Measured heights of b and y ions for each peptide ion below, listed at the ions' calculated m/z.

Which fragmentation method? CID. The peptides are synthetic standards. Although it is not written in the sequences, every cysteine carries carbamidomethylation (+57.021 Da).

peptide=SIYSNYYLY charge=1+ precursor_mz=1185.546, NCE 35
<pre>
1004.472 = 999 "b8"
891.388 = 536 "b7"
728.325 = 391 "b6"
985.430 = 246 "y7"
822.367 = 72 "y6"
565.262 = 29 "b5"
621.292 = 29 "y4"
735.335 = 29 "y5"
</pre>

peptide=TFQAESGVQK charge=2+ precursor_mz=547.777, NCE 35
<pre>
846.432 = 999 "y8"
718.373 = 739 "y7"
423.719 = 619 "y8²⁺"
647.336 = 330 "y6"
249.123 = 290 "b2"
518.293 = 290 "y5"
431.261 = 190 "y4"
377.182 = 170 "b3"
448.219 = 160 "b4"
948.442 = 120 "b9"
577.262 = 110 "b5"
497.254 = 100 "y9²⁺"
820.384 = 90 "b8"
664.294 = 70 "b6"
275.171 = 60 "y2"
374.240 = 30 "y3"
721.315 = 10 "b7"
</pre>

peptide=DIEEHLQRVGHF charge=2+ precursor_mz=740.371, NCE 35
<pre>
657.831 = 999 "b11²⁺"
856.479 = 878 "y7"
615.336 = 717 "y5"
682.857 = 676 "y11²⁺"
1120.575 = 555 "b9"
624.262 = 484 "b5"
993.538 = 484 "y8"
1177.596 = 464 "b10"
1021.506 = 454 "b8"
497.272 = 394 "y8²⁺"
865.405 = 323 "b7"
561.794 = 313 "y9²⁺"
360.167 = 242 "y3"
626.315 = 232 "y10²⁺"
459.235 = 222 "y4"
511.257 = 212 "b8²⁺"
303.145 = 202 "y2"
589.302 = 151 "b10²⁺"
743.395 = 141 "y6"
1122.580 = 141 "y9"
487.203 = 71 "b4"
560.791 = 71 "b9²⁺"
1251.623 = 71 "y10"
358.161 = 50 "b3"
428.743 = 40 "y7²⁺"
229.118 = 30 "b2"
372.201 = 20 "y6²⁺"
433.206 = 20 "b7²⁺"
</pre>

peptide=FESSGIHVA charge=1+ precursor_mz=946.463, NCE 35
<pre>
857.415 = 999 "b8"
758.347 = 380 "b7"
670.352 = 130 "y7"
326.182 = 90 "y3"
583.320 = 30 "y6"
496.288 = 10 "y5"
</pre>

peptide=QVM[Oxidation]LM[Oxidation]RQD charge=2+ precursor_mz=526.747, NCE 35
<pre>
418.204 = 999 "y3"
678.324 = 722 "y5"
413.183 = 710 "y6²⁺"
565.240 = 590 "y4"
460.228 = 433 "b7²⁺"
825.359 = 421 "y6"
396.199 = 373 "b6²⁺"
375.170 = 108 "b3"
228.134 = 96 "b2"
635.289 = 96 "b5"
262.103 = 84 "y2"
462.717 = 60 "y7²⁺"
488.254 = 60 "b4"
791.390 = 48 "b6"
924.428 = 36 "y7"
339.666 = 24 "y5²⁺"
</pre>

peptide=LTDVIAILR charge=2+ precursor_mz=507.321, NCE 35
<pre>
585.408 = 999 "y5"
799.504 = 999 "y7"
472.324 = 819 "y4"
401.287 = 569 "y3"
429.234 = 529 "b4"
542.318 = 390 "b5"
288.203 = 270 "y2"
215.139 = 240 "b2"
613.356 = 230 "b6"
684.477 = 180 "y6"
726.440 = 180 "b7"
330.166 = 150 "b3"
839.524 = 90 "b8"
900.551 = 90 "y8"
175.119 = 50 "y1"
400.255 = 30 "y7²⁺"
450.779 = 30 "y8²⁺"
</pre>

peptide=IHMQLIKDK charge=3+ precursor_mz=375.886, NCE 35
<pre>
438.255 = 999 "y7²⁺"
506.784 = 929 "y8²⁺"
251.150 = 300 "b2"
490.273 = 210 "b8²⁺"
503.319 = 150 "y4"
623.333 = 130 "b5"
390.235 = 120 "y3"
510.249 = 120 "b4"
616.403 = 110 "y5"
252.163 = 70 "y4²⁺"
262.140 = 70 "y2"
147.113 = 60 "y1"
736.417 = 40 "b6"
744.461 = 30 "y6"
312.170 = 20 "b5²⁺"
382.191 = 20 "b3"
308.705 = 10 "y5²⁺"
</pre>

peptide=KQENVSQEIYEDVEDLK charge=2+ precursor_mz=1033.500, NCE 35
<pre>
1467.685 = 999 "y12"
1010.468 = 979 "y8"
1806.803 = 599 "b15"
603.335 = 549 "y5"
1463.665 = 509 "b12"
1056.532 = 470 "b9"
1123.552 = 470 "y9"
718.362 = 380 "y6"
960.447 = 360 "b16²⁺"
1252.594 = 360 "y10"
847.404 = 350 "y7"
1348.638 = 330 "b11"
599.315 = 320 "b5"
943.448 = 310 "b8"
1219.595 = 270 "b10"
969.452 = 260 "y16²⁺"
1680.796 = 200 "y14"
1562.733 = 190 "b13"
1809.839 = 190 "y15"
814.405 = 180 "b7"
1380.653 = 170 "y11"
1691.776 = 170 "b14"
1566.753 = 160 "y13"
504.266 = 140 "y4"
375.224 = 110 "y3"
686.347 = 110 "b6"
903.905 = 80 "b15²⁺"
1919.887 = 80 "b16"
386.203 = 50 "b3"
846.392 = 50 "b14²⁺"
781.870 = 40 "b13²⁺"
500.246 = 30 "b4"
505.737 = 30 "y8²⁺"
732.336 = 30 "b12²⁺"
1937.897 = 30 "y16"
472.228 = 20 "b8²⁺"
610.301 = 20 "b10²⁺"
783.880 = 20 "y13²⁺"
905.423 = 20 "y15²⁺"
690.830 = 10 "y11²⁺"
734.346 = 10 "y12²⁺"
</pre>

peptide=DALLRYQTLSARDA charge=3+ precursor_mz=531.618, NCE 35
<pre>
703.891 = 999 "y12²⁺"
647.349 = 845 "y11²⁺"
519.252 = 756 "y5"
694.886 = 602 "b12²⁺"
752.399 = 500 "b13²⁺"
590.807 = 423 "y10²⁺"
481.259 = 410 "b8²⁺"
581.317 = 307 "b10²⁺"
512.757 = 295 "y9²⁺"
300.155 = 243 "b3"
431.225 = 243 "y8²⁺"
432.220 = 230 "y4"
632.336 = 192 "y6"
733.384 = 166 "y7"
187.071 = 128 "b2"
413.239 = 102 "b4"
961.510 = 102 "b8"
569.341 = 90 "b5"
316.672 = 77 "y6²⁺"
367.196 = 64 "y7²⁺"
537.801 = 64 "b9²⁺"
860.462 = 64 "b7"
361.183 = 38 "y3"
732.404 = 38 "b6"
861.442 = 38 "y8"
616.835 = 26 "b11²⁺"
739.410 = 26 "y13²⁺"
285.174 = 13 "b5²⁺"
</pre>

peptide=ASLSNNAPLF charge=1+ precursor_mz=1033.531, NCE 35
<pre>
658.315 = 999 "b7"
868.452 = 629 "b9"
376.223 = 230 "y3"
762.378 = 170 "y7"
447.260 = 120 "y4"
587.278 = 120 "b6"
875.462 = 110 "y8"
561.303 = 80 "y5"
675.346 = 60 "y6"
755.368 = 50 "b8"
473.235 = 20 "b5"
962.494 = 20 "y9"
</pre>

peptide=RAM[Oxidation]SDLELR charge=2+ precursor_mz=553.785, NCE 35
<pre>
288.203 = 999 "y2"
819.367 = 999 "b7"
530.330 = 629 "y4"
577.240 = 460 "b5"
932.451 = 120 "b8"
289.124 = 110 "b5²⁺"
175.119 = 70 "y1"
690.324 = 40 "b6"
950.461 = 40 "y8"
228.146 = 20 "b2"
475.734 = 20 "y8²⁺"
645.357 = 20 "y5"
732.389 = 20 "y6"
462.213 = 10 "b4"
466.729 = 10 "b8²⁺"
879.424 = 10 "y7"
</pre>

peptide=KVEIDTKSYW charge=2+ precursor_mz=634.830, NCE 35
<pre>
1041.489 = 999 "y8"
684.335 = 749 "y5"
1140.557 = 709 "y9"
585.324 = 649 "b5"
814.467 = 589 "b7"
799.362 = 490 "y6"
912.446 = 480 "y7"
532.785 = 450 "b9²⁺"
1064.562 = 390 "b9"
368.160 = 230 "y2"
686.372 = 220 "b6"
470.297 = 200 "b4"
901.499 = 180 "b8"
205.097 = 160 "y1"
357.213 = 130 "b3"
583.287 = 110 "y4"
228.171 = 80 "b2"
455.193 = 40 "y3"
451.253 = 30 "b8²⁺"
342.671 = 20 "y5²⁺"
407.737 = 20 "b7²⁺"
570.782 = 20 "y9²⁺"
</pre>

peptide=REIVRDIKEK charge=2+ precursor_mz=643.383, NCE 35
<pre>
505.809 = 999 "b8²⁺"
570.330 = 909 "b9²⁺"
517.334 = 450 "y4"
769.432 = 340 "b6"
385.219 = 280 "b6²⁺"
632.361 = 220 "y5"
498.303 = 140 "b4"
654.405 = 100 "b5"
1000.615 = 100 "y8"
286.151 = 70 "b2"
276.155 = 60 "y2"
1129.658 = 60 "y9"
441.761 = 50 "b7²⁺"
565.332 = 50 "y9²⁺"
500.811 = 40 "y8²⁺"
788.462 = 40 "y6"
327.706 = 30 "b5²⁺"
404.250 = 30 "y3"
882.516 = 30 "b7"
1010.611 = 30 "b8"
399.235 = 20 "b3"
444.269 = 20 "y7²⁺"
887.531 = 10 "y7"
</pre>